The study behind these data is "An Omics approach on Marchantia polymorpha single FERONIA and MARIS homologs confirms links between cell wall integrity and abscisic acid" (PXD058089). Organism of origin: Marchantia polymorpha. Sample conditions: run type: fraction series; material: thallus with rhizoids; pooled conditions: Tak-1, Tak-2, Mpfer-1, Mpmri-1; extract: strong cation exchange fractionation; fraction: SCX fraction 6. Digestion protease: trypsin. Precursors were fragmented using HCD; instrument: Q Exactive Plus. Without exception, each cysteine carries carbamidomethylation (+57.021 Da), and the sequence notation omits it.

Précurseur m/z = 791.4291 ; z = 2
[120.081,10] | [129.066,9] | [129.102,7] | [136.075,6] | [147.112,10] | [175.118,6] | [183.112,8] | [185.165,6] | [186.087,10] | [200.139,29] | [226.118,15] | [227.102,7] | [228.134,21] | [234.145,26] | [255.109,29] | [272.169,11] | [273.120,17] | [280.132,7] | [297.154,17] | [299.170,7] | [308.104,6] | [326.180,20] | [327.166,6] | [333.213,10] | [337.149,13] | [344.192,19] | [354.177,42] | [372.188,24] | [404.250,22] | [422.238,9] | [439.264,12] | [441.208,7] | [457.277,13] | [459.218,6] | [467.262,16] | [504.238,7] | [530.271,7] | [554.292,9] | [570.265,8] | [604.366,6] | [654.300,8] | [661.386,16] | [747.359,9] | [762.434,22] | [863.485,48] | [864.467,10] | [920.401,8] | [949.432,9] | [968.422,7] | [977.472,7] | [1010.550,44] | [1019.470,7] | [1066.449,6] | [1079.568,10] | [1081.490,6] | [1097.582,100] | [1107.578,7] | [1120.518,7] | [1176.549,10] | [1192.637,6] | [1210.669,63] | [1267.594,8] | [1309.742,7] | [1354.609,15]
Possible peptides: {"GAGSVLSFTTGSLAVSK": 0.99}
Formula: C69H116N18O24
Theoretical neutral mass: 1580.8410 Da
Precursor error: +1.7 ppm
Intensity explained: 60%
Cleavages seen: 14 of 16
Residues the ladder does not order: G1-A2, S12-L13
Peak annotations: 120.08 Imm-F, 129.07 b2, 129.10 y1-H2O, 147.11 y1, 186.09 b3, 234.15 y2, 255.11 b4-H2O, 273.12 b4, 333.21 y3, 344.19 a5, 354.18 b5-H2O, 372.19 b5, 404.25 y4, 467.26 b6-H2O, 554.29 b7-H2O, 604.37 y6, 661.39 y7, 762.43 y8, 863.49 y9, 1010.55 y10, 1079.57 y11-H2O, 1097.58 y11, 1210.67 y12, 1309.74 y13